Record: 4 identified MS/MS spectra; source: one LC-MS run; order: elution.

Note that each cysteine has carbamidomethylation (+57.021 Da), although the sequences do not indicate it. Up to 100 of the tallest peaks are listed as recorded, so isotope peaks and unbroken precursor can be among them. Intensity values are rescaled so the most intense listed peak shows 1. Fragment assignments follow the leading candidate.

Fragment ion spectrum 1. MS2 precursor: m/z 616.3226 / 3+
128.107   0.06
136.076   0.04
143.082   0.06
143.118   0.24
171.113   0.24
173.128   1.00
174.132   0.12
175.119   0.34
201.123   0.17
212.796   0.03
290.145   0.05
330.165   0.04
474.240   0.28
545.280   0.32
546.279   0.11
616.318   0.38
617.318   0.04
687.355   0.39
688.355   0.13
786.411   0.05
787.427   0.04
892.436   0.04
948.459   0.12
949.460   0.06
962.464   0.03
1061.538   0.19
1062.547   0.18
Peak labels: 175.119 y1, 474.240 y4, 545.280 y5, 687.355 y7, 171.113 b2, 948.459 b9, 1061.538 b10, 143.118 a2, 143.082 int AA, 136.076 imm(Y), 546.279 y5+i, 688.355 y7+i, 949.460 b9+i, 1062.547 b10+i
Shortlist:
1) VAVYTHGYGLVAAAGNQR (high, 90%)
Mods: none
Molecular formula: C82H127N25O24
Theoretical neutral mass: 1845.9486 Da
Bond coverage: 7 of 17
Observed mass: 1845.946 Da

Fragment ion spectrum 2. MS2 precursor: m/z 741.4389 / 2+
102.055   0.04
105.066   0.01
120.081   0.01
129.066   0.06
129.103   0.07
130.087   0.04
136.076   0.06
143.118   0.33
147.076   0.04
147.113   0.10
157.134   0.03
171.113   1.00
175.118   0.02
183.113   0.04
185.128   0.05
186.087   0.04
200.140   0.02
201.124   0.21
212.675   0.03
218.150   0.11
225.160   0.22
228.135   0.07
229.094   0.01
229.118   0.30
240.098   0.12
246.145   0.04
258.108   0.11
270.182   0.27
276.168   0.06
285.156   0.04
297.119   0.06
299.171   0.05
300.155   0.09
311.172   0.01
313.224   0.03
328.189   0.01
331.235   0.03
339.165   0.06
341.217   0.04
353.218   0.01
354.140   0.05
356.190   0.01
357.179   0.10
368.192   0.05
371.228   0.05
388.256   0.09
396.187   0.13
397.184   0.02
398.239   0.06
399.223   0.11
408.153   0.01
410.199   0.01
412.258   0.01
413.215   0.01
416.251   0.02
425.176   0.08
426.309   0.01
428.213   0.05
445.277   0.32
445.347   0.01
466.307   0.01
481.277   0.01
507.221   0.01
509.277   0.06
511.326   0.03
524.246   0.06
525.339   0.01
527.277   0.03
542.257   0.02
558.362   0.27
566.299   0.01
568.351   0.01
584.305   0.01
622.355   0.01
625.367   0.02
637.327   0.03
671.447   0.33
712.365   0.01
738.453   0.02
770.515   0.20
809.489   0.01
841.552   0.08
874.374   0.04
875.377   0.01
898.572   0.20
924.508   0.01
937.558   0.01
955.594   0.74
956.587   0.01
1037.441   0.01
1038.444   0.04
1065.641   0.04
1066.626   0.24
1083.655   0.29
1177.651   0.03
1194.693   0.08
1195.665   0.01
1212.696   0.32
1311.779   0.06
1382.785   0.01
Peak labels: 147.113 y1, 218.150 y2, 331.235 y3, 388.256 y4, 445.277 y5, 558.362 y6, 671.447 y7, 770.515 y8, 841.552 y9, 898.572 y10, 955.594 y11, 1083.655 y12, 1212.696 y13, 171.113 b2, 270.182 b3, 399.223 b4, 584.305 b6, 712.365 b8, 924.508 b10, 129.103 y1-18, 130.087 y1-17, 200.140 y2-18, 201.124 y2-17, 313.224 y3-18, 371.228 y4-17, 1066.626 y12-17, 1194.693 y13-18, 1195.665 y13-17, 509.277 b5-18, 566.299 b6-18, 143.118 a2, 129.066 int GA, 157.134 int LA-28, 185.128 int LA, 186.087 int QG, 228.135 int GAV, 229.118 int VE, 240.098 int EQ-18, 258.108 int EQ, 285.156 int GGAV, 299.171 int GGLA, 300.155 int AVE, 339.165 int VEQ-18, 341.217 int GAVL, 357.179 int VEQ, 428.213 int AVEQ, 102.055 imm(E)
Shortlist:
1) VAVEQGGAVLLGGLAK (very high, 99%)
Mods: none
Molecular formula: C66H116N18O20
Theoretical neutral mass: 1480.8613 Da
Bond coverage: 14 of 15
Observed mass: 1480.863 Da

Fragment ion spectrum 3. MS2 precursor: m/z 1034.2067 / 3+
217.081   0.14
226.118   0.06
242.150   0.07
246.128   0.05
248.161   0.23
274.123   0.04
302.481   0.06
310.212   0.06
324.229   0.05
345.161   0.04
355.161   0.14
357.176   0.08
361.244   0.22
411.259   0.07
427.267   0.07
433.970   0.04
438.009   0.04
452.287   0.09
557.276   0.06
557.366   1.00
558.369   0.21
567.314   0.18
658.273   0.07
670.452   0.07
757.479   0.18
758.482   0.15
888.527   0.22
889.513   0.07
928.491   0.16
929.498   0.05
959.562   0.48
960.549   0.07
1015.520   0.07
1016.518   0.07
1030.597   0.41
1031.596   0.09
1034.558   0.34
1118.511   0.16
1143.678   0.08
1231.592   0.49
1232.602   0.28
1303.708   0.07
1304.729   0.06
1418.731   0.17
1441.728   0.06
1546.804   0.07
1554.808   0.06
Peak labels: 248.161 y2, 361.244 y3, 557.366 y5, 670.452 y6, 757.479 y7, 888.527 y8, 959.562 y9, 1030.597 y10, 1143.678 y11, 1303.708 y12, 1418.731 y13, 1546.804 y14, 217.081 b2, 658.273 b6, 1118.511 b10, 1231.592 b11, 1441.728 b13, 1554.808 b14, 226.118 int PQ, 242.150 int QI, 246.128 int CL-28, 274.123 int CL, 310.212 int IPV, 324.229 int IPL, 345.161 int CLA, 355.161 int PQE, 357.176 int LQD, 411.259 int PVLT, 427.267 int KGQI, 452.287 int QIPL, 567.314 int PLLQD, 558.369 y5+i, 758.482 y7+i, 1031.596 y10+i, 1232.602 b11+i
Shortlist:
1) SESPQEFKGQIPLLQDCLAAMSIPVLTK (very high, 99%)
Mods: only the fixed ones
Molecular formula: C137H226N34O43S2
Theoretical neutral mass: 3099.5984 Da
Bond coverage: 17 of 27
Observed mass: 3099.598 Da

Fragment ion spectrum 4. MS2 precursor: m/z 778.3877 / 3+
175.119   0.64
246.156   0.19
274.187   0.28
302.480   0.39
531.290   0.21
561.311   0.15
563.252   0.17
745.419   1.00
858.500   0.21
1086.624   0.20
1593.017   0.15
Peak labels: 175.119 y1, 274.187 y2, 531.290 y4, 745.419 y6, 858.500 y7, 1086.624 y9
Shortlist:
1) NGMSSWLDEAGVDILTLQEVR (high, 90%)
Mods: none
Molecular formula: C100H161N27O35S
Theoretical neutral mass: 2332.1369 Da
Bond coverage: 6 of 20
Observed mass: 2332.141 Da

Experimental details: The sample analysed here came from Microbacterium sp. Sample conditions: strain: HG3. The protease here was trypsin. The instrument in this experiment was Q Exactive HF.